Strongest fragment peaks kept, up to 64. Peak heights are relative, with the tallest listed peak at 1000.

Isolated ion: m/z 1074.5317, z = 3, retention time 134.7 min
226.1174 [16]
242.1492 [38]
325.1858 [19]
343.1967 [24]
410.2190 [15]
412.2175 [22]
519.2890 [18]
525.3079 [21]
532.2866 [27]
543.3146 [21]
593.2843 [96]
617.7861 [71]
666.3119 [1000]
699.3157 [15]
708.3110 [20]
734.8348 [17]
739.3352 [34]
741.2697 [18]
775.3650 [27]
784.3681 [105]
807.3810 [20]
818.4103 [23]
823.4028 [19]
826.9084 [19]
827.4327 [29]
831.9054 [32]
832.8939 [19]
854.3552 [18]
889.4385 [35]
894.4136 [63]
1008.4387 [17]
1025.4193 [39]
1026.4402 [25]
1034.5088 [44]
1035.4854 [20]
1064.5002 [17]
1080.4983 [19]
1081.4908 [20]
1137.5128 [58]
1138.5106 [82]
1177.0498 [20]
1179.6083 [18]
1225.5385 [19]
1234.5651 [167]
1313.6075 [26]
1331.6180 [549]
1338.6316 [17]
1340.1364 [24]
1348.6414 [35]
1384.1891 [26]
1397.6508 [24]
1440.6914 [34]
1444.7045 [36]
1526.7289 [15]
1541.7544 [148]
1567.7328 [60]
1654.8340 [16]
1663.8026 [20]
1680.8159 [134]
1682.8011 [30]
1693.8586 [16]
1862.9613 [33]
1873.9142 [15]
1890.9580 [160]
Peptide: VAATSLGNLTNHGSEDLPLPPGWSVDWTMR
P(correct): 0.99
Mods: none | Molecular formula: C142H217N39O45S | Monoisotopic mass: 3220.5611 Da | Error: +3.8 ppm | Bonds covered: 15 of 29 | Order not shown by the fragments: V1-A3, S5-L6, G7-H12, G13-D16, W27-R30
Assigned peaks: y(4) (593.2843), y(5) (708.3110), y(6) (807.3810), y(7) (894.4136), y(8) (1080.4983), y(9) (1137.5128), y(10) (1234.5651), y(10)++ (617.7861), y(11) (1331.6180), y(11)++ (666.3119), y(12) (1444.7045), y(13) (1541.7544), y(14) (1654.8340), y(24)++ (1340.1364), b(3) (242.1492), b(4) (343.1967), b(6) (543.3146), b(12) (1179.6083), b(16) (1567.7328), b(16)++ (784.3681), b(17) (1680.8159), b(18)++ (889.4385), b(19) (1890.9580), y(11)-H2O (1313.6075), b(4)-H2O (325.1858), b(5)-H2O (412.2175), b(6)-H2O (525.3079), b(16)-H2O++ (775.3650), b(17)-NH3 (1663.8026), b(17)-H2O++ (831.9054), b(19)-NH3 (1873.9142), a(19) (1862.9613), y(9) M+1 (1138.5106)

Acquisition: Organisms in this study: Homo sapiens and Mus musculus. The proteins underwent trypsin digestion. Instrument of acquisition: Q Exactive.